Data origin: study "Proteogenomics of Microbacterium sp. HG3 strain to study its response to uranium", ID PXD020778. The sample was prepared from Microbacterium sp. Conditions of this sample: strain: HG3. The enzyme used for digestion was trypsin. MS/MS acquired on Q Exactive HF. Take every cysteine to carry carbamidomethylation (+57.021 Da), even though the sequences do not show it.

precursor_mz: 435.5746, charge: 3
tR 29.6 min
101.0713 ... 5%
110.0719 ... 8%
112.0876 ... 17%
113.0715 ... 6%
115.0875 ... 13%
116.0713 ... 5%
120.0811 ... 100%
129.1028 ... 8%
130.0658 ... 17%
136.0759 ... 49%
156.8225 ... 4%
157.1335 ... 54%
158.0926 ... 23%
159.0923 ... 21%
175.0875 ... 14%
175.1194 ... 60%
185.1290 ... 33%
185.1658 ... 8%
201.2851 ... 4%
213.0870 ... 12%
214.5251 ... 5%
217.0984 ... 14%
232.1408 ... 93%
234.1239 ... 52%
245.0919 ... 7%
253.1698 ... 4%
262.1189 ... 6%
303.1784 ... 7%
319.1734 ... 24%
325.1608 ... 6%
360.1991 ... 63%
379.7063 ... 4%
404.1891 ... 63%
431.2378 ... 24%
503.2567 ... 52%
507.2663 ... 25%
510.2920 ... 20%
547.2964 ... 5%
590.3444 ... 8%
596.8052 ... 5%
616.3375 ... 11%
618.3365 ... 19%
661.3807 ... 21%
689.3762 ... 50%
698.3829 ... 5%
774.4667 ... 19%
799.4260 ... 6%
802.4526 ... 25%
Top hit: YRVGAAALVGDGR, 99%
PTMs: none
Formula: C56H93N19O17
Monoisotopic mass: 1303.6997 Da
Mass error: +1.8 ppm
Cleavages seen: 7 of 12
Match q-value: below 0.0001
Neutral mass: 1303.702 Da
Order taken from the database: Y1-A5, G10-D11
Annotated peaks:
immonium R-NH3: 112.0876
immonium Y: 136.0759
y1-NH3: 158.0926
y1: 175.1194
y2: 232.1408
y8²⁺: 379.7063
y4: 404.1891
y5: 503.2567
b5: 547.2964
a6: 590.3444
y6: 616.3375
b6: 618.3365
a7: 661.3807
b7: 689.3762
a8: 774.4667
b8: 802.4526
Looks chimeric with: LALRDETFGQR (3+, m/z 435.90): b2 185.1290, y2 303.1784, y3 360.1991, y4 507.2663, b6 698.3829, b7 799.4260